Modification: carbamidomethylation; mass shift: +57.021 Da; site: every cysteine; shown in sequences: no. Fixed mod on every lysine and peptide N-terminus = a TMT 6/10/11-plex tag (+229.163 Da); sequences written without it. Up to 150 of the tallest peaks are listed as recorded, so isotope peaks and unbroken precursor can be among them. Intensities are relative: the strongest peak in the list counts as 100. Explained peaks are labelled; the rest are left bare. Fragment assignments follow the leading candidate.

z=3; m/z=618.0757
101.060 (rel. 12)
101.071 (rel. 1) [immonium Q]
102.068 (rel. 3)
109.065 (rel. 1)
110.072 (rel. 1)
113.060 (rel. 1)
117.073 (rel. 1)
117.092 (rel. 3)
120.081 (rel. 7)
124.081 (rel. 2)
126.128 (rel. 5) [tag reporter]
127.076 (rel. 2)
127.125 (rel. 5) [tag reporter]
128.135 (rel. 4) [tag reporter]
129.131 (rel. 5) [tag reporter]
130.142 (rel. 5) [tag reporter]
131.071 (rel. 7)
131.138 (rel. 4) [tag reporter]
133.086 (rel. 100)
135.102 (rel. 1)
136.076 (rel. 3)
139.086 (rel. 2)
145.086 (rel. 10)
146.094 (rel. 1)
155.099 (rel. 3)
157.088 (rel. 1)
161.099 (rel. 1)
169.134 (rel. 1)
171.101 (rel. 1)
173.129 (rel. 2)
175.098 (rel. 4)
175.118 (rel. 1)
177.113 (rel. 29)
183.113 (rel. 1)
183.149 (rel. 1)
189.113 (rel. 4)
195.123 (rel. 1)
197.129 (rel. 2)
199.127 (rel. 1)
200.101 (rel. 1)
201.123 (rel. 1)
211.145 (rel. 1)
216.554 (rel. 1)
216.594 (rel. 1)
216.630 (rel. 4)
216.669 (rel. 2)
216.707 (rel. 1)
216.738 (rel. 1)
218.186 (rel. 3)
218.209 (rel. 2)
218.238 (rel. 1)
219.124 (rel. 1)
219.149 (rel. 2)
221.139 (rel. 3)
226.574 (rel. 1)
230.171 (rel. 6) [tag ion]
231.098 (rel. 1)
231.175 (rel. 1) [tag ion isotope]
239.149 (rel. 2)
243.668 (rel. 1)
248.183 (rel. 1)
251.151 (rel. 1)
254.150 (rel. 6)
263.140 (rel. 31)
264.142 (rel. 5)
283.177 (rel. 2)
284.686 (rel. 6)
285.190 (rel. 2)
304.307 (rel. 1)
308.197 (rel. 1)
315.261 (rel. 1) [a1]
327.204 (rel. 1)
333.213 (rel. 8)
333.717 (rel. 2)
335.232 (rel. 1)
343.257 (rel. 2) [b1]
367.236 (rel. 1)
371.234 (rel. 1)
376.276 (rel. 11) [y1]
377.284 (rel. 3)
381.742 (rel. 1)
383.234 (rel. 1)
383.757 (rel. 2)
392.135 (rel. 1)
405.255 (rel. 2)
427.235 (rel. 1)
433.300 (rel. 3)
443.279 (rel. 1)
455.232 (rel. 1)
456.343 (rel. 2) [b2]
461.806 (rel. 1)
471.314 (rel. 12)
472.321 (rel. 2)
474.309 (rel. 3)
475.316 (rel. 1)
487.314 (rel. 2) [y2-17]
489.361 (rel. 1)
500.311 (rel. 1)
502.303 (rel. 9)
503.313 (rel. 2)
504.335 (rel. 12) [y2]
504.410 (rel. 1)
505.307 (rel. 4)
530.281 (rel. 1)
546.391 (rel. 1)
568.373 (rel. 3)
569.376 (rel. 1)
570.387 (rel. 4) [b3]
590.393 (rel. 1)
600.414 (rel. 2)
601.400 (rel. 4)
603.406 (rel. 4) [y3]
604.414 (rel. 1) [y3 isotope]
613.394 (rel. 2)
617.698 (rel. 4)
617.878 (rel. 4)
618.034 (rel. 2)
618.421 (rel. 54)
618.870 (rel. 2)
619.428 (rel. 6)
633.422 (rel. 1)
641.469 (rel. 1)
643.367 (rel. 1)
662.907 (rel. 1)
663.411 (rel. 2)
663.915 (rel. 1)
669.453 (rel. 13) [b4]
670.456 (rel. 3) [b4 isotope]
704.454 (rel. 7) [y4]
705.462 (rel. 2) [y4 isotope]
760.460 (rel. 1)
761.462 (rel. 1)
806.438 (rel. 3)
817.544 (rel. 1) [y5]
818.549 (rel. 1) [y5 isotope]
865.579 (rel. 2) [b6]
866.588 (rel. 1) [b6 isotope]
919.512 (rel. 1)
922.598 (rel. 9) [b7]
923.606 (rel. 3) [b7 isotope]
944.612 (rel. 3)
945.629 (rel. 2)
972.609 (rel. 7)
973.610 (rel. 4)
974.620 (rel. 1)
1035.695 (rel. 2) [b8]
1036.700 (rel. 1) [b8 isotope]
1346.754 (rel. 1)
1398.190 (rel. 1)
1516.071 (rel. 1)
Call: ILNVPVGLLTVQK
Confidence: 99%
PTMs: only the fixed ones
Monoisotopic mass: 1851.1963 Da
Precursor error: +4.8 ppm
Share of listed intensity explained: 20%
Cleavages seen: 11 of 12
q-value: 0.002
Observed mass: 1851.205 Da
Termini: one end was not made by the enzyme
Order taken from the database: P5-V6

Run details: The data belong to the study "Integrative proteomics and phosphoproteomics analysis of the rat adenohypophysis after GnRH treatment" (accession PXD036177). The sample was obtained from Rattus norvegicus. Recorded for this sample: material: adenohypophysis; multiplexed conditions: negative control and GnRH (gonadorelin) treated. The protease used was trypsin. Data were collected with HCD fragmentation on Q Exactive HF.